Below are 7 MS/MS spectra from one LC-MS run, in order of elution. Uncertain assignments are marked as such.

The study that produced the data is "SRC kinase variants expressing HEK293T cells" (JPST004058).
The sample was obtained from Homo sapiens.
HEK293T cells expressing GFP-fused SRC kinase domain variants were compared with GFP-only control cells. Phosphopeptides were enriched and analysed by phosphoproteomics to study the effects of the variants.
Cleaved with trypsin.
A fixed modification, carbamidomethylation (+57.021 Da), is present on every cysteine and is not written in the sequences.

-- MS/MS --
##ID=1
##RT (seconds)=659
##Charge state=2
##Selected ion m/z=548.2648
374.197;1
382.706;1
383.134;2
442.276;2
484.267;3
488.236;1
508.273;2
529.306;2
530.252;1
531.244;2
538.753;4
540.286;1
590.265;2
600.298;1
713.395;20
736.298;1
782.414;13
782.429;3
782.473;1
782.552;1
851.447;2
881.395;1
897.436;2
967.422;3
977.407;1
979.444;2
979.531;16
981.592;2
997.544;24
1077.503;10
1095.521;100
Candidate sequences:
1. KSS(+79.97)PSSPAVR, 0.95
Formula: C42H75N14O18P
Mass error: +2.7 ppm
Bonds covered: 4 of 9
Taxon: Homo sapiens
Neutral mass: 1094.515 Da
Annotation: 383.134 -> b3 | 442.276 -> y4 | 529.306 -> y5 | 713.395 -> y7 | 782.414 -> y8-H3PO4 | 967.422 -> y9 | 1095.521 -> parent

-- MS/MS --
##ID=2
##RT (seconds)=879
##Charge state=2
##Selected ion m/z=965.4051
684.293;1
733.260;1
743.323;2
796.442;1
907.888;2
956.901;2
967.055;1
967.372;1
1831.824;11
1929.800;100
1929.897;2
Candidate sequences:
1. DVDDGSGSPHS(+79.97)PHQLSSK, 0.80
Neutral mass: 1928.796 Da
Annotation: 733.260 -> b8 | 743.323 -> y14 2+ | 907.888 -> y17 2+ | 967.372 -> b10 | 1929.800 -> parent

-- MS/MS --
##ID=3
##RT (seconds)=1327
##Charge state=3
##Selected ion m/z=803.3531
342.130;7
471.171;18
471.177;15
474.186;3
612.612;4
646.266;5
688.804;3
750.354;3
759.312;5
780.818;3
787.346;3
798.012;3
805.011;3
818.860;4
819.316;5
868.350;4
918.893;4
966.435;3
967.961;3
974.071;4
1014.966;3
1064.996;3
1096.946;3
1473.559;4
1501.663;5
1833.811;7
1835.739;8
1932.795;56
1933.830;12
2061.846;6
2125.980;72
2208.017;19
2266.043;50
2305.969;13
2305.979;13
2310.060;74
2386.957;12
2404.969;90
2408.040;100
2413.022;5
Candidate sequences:
1. TT(+79.97)PPPGRPPAPSSEEEDGEAVAH, 0.45
2. T(+79.97)TPPPGRPPAPSSEEEDGEAVAH, 0.10
Neutral mass: 2407.037 Da
Annotation (top candidate): 787.346 -> b7 | 966.435 -> y19 2+ | 1014.966 -> y20 2+ | 2125.980 -> y21 | 2408.040 -> parent

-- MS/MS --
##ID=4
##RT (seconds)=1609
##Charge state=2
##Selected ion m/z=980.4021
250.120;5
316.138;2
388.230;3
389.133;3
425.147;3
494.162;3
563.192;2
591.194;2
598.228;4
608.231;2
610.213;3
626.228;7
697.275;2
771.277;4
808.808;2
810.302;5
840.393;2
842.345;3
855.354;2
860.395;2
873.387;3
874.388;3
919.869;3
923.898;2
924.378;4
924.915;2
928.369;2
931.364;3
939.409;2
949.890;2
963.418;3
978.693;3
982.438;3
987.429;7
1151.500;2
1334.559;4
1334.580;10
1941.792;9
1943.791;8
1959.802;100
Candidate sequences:
1. NYM(+15.99)SNPSYNY(+79.97)EIVNR, 0.90
Formula: C81H119N22O31PS
Mass error: +1.4 ppm
Bonds covered: 6 of 14
Taxon: Homo sapiens
Neutral mass: 1958.790 Da
Annotation: 250.120 -> a2 | 388.230 -> y3 | 425.147 -> b3 | 494.162 -> b4-H2O | 598.228 -> a5 | 626.228 -> b5 | 810.302 -> b7 | 873.387 -> y6 | 987.429 -> y7 | 1334.580 -> y10 | 1959.802 -> parent

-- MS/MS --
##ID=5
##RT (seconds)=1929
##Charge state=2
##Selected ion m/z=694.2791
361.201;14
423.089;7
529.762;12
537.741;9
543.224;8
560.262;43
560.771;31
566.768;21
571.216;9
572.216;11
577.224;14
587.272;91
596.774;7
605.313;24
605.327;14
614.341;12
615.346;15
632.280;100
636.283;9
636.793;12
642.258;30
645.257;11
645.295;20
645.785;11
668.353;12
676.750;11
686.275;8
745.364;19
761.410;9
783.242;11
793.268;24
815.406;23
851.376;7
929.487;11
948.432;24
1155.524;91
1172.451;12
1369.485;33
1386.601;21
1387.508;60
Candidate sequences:
1. SQGS(+79.97)PMDPMVMK, 0.90
Formula: C53H91N14O21PS3
Mass error: +3.9 ppm
Bonds covered: 4 of 11
Taxon: Homo sapiens
Neutral mass: 1386.544 Da
Annotation: 423.089 -> b4-NH3 | 537.741 -> y10-H3PO4 2+ | 605.313 -> y5 | 783.242 -> b7 | 851.376 -> y7 | 948.432 -> y8 | 1172.451 -> y10

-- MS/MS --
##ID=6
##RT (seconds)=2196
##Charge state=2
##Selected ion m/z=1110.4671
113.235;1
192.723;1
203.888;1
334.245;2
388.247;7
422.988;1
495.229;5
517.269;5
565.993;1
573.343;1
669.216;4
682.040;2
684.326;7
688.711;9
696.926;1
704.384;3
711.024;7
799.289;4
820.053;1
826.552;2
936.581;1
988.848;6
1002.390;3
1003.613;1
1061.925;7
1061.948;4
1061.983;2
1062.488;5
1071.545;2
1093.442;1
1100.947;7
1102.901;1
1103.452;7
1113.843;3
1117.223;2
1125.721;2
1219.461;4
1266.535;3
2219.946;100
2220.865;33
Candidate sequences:
1. EHLDDYGEAPVET(+79.97)DGEHVK, 0.35
2. EHLDDY(+79.97)GEAPVETDGEHVK, 0.25
Neutral mass: 2218.920 Da
Annotation (top candidate): 495.229 -> b4 | 684.326 -> y6 | 1093.442 -> y9

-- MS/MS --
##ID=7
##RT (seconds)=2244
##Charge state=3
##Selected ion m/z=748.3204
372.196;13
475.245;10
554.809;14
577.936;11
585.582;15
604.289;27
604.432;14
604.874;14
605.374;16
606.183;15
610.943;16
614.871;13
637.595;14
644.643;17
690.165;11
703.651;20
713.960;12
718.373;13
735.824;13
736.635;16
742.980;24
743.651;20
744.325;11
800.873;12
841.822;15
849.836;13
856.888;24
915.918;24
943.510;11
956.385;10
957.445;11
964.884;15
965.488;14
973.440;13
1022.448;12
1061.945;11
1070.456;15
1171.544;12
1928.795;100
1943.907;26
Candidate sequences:
1. NSITEIS(+79.97)DNEDDLLEYHR, 0.90
Formula: C90H140N25O40P
Mass error: -1.5 ppm
Bonds covered: 3 of 17
Taxon: Homo sapiens
Neutral mass: 2241.939 Da
Annotation: 475.245 -> y3 | 604.289 -> y4 | 744.325 -> y12-H3PO4 2+ | 800.873 -> y13-H3PO4 2+ | 915.918 -> y15-H3PO4 2+ | 956.385 -> y15-NH3 2+ | 964.884 -> y15 2+ | 1171.544 -> y9-H2O | 1928.795 -> y15 | 1943.907 -> y16-H3PO4